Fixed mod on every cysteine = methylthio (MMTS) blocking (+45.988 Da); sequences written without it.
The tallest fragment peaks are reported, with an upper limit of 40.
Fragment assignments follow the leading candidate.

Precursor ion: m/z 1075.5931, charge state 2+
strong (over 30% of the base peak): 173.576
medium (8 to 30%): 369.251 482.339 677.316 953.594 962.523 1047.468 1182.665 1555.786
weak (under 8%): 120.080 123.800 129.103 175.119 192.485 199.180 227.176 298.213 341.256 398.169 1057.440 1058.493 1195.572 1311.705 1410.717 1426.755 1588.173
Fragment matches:
953.594	y9
1182.665	y12
1311.705	y13
1426.755	y14
1555.786	y15
962.523	y19^2
227.176	b2
298.213	b3
369.251	b4
482.339	b5
1410.717	b14
129.103	y1-H2O
199.180	a2
341.256	a4
Shortlist:
* LLAALLEDEGGN(+0.98)GRPLLQAAK	95%
Bonds covered: 10 of 20; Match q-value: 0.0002; Protein match: Talin-1 (Tln1, P26039); Organism: Mus musculus; Residues the ladder does not order: G10-N12, G13-R14, P15-K21

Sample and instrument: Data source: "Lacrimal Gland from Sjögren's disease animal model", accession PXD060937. This sample is of Mus musculus origin. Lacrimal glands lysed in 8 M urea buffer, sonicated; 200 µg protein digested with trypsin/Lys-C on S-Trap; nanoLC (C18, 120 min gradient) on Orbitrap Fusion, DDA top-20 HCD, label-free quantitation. Experimental condition: material: lacrimal gland; strain: NOR/LtJ (NOD-derived); health: Sjögren's disease model (dry eye); time: 38 weeks of age; extract: urea lysate, S-Trap tryptic digest. The enzyme used for digestion was trypsin. Instrument = Orbitrap Fusion ETD; fragmentation = HCD.